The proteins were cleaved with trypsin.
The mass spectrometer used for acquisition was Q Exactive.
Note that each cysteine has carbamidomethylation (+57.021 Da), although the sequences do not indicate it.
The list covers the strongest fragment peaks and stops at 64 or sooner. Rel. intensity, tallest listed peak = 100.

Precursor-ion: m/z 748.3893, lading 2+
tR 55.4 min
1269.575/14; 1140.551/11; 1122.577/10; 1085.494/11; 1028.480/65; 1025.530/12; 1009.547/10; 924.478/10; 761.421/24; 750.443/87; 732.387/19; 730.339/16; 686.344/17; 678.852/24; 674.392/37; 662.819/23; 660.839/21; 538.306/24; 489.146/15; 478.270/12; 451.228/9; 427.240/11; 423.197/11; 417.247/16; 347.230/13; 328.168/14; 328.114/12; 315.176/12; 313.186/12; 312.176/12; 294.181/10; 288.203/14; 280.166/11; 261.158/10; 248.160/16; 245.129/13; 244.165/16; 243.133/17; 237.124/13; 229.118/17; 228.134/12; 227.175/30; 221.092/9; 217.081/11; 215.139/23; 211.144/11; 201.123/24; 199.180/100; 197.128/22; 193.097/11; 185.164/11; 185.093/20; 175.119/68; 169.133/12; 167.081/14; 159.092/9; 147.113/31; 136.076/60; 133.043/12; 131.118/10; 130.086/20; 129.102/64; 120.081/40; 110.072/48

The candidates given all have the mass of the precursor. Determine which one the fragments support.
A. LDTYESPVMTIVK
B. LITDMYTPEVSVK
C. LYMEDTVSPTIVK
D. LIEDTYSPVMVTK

Best fit: D
Matched b and y fragment ions: 2 for A, 2 for B, 1 for C and 10 for D.

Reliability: 99%
Fragment matches: 147.11 y1+; 248.16 y2+; 347.23 y3+; 478.27 y4+; 674.39 y6+; 761.42 y7+; 924.48 y8+; 1025.53 y9+; 1140.55 y10+; 227.18 b2+; 129.10 y1-H2O+; 130.09 y1-NH3+; 199.18 a2+; 328.17 int. PVM; 427.24 int. PVMV; 136.08 imm. Y